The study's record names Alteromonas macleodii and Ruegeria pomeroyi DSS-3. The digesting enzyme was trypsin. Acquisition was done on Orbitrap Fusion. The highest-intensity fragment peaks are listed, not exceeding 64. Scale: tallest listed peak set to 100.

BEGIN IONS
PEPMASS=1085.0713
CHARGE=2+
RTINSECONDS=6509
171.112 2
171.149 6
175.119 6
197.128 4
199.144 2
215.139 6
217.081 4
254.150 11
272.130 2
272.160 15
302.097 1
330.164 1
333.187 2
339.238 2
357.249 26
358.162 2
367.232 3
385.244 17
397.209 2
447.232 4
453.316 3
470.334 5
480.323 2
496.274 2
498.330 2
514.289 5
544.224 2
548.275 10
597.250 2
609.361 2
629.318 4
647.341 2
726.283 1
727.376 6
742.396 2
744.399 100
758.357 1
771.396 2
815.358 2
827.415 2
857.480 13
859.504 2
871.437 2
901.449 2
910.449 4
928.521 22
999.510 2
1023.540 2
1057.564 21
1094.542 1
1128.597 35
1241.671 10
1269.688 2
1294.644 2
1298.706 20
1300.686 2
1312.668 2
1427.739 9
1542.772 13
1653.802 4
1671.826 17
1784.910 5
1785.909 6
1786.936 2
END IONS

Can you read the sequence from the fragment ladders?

The neutral mass of the precursor (m/z 1085.0713, 2+) is 2168.128 Da.

y ions, from the C-terminus, starting at water plus a proton (19.018):
y1 175.119: +156.101 = R
y3 333.187: +158.068 = a mass that would fit A + S, or G + T
y4 447.232: +114.045 = N
y5 548.275: +101.043 = T
y6 647.341: +99.066 = V
y7 744.399: +97.058 = P
y8 857.480: +113.081 = L/I
y9 928.521: +71.041 = A
y10 1057.564: +129.043 = E
y11 1128.597: +71.033 = A
y12 1241.671: +113.074 = L/I
y13 1298.706: +57.035 = G
y14 1427.739: +129.033 = E
y15 1542.772: +115.033 = D
y16 1671.826: +129.054 = E
y17 1784.910: +113.084 = L/I
What remains between the final y ion and the whole peptide (MH+)? 384.23 = an open gap

b ions, from the N-terminus, starting at a proton (1.007):
b2 215.139: +214.132 = a mass that would fit L/I + T
b3 272.160: +57.021 = G
b4 385.244: +113.084 = L/I
b5 498.330: +113.086 = L/I
b7 742.396: +244.066 = a mass that would fit D + E
b8 871.437: +129.041 = E
b(n) 1312.668: +441.231 = an open gap

What the steps support is [214.132]GLLEDEGLAEALPVTN[158.068]R; they leave the rest open. Read L as L or I.

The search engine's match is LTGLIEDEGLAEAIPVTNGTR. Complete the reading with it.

The gap of 214.132 is LT, calculated 214.132.
The gap of 158.068 is GT, calculated 158.069.
The whole peptide comes to 2168.132 Da, against 2168.128 measured.

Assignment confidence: 99%
Assignments: y(1) +R at 175.119, y(3) +GT at 333.187, y(4) +N at 447.232, y(5) +T at 548.275, y(6) +V at 647.341, y(7) +P at 744.399, y(8) +I at 857.480, y(9) +A at 928.521, y(10) +E at 1057.564, y(11) +A at 1128.597, y(12) +L at 1241.671, y(13) +G at 1298.706, y(14) +E at 1427.739, y(15) +D at 1542.772, y(16) +E at 1671.826, y(17) +I at 1784.910, b(2) +LT at 215.139, b(3) +G at 272.160, b(4) +L at 385.244, b(5) +I at 498.330, b(7) +ED at 742.396, b(8) +E at 871.437, b(13) at 1312.668, y(7)-NH3 at 727.376, y(16)-H2O at 1653.802, y(16)-H2O 2+ at 827.415, b(2)-H2O at 197.128, b(3)-H2O at 254.150, b(4)-H2O at 367.232, b(5)-H2O at 480.323, b(6)-H2O at 609.361, b(9)-H2O at 910.449, b(10)-H2O at 1023.540, b(13)-H2O at 1294.644, a(4) at 357.249, a(5) at 470.334, internal-GL at 171.112, internal-DEG at 302.097, internal-IED at 358.162, y(17) 13C at 1785.909